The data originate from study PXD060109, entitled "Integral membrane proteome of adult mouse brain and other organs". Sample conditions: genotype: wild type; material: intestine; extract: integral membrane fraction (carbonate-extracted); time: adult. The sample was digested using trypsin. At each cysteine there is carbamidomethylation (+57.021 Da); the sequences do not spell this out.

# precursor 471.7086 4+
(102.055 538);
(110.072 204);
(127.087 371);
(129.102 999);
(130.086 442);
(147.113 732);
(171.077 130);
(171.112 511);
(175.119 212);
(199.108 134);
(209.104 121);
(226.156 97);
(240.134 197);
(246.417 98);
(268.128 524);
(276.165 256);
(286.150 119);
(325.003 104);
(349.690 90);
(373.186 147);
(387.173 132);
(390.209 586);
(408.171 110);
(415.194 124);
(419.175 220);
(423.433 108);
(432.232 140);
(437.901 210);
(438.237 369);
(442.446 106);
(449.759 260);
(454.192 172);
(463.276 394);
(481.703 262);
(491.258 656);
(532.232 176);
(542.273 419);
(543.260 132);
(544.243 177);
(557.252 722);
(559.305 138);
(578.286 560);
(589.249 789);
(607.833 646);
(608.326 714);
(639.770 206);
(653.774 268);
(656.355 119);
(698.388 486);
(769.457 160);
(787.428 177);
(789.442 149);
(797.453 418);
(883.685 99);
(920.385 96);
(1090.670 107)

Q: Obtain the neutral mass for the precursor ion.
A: 1882.805 Da, found by subtracting 1.00728 from the m/z and multiplying the difference by 4.

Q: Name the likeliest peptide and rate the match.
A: REEEM(ox)RDTNESTNTR
Confidence: very strong
Alternatives: none close

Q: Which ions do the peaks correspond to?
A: 589.249: b9++, 491.258: y4, 390.209: y3, 578.286: y5, 102.055: E immonium, 653.774: b10++, 481.703: b7++, 276.165: y2, 175.119: y1, 544.243: b4, 532.232: b8++, 373.186: y3-NH3, 415.194: b3, 286.150: b2